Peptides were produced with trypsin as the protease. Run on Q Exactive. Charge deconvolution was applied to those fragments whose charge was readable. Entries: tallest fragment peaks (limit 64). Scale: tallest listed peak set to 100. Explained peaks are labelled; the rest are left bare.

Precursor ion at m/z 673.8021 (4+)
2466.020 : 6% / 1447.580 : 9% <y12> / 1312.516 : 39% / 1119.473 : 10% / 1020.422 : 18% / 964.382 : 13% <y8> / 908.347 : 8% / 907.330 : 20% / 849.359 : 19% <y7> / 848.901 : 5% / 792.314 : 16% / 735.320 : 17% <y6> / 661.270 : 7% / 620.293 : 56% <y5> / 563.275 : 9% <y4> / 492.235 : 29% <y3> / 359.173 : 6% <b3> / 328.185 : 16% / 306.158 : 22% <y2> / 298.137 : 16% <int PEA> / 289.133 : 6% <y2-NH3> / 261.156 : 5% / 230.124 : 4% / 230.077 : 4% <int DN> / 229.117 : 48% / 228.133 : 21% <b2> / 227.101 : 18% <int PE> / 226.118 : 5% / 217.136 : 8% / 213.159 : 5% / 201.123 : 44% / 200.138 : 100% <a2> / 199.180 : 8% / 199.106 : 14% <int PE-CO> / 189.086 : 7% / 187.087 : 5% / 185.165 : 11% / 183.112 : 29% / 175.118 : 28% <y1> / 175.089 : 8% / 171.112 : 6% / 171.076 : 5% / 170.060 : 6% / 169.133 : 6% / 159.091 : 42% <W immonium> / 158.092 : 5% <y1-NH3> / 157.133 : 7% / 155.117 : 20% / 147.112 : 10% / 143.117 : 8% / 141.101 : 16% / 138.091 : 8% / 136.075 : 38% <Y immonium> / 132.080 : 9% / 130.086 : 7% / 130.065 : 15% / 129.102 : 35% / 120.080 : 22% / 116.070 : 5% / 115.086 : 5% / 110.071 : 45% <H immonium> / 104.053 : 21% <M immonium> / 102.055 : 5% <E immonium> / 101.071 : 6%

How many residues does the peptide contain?
22 residues.

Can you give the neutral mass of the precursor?
It comes to 2691.179 Da, via (m/z − 1.00728) × 4.

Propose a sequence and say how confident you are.
* NLMAYNHSWKPEAWDNDGAWMR [99%]

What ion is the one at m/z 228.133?
Assignment for m/z 228.133: b2, i.e. the first 2 residues (NL), charge 1+.

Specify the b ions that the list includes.
b2 and b3.

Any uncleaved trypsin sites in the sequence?
There are none.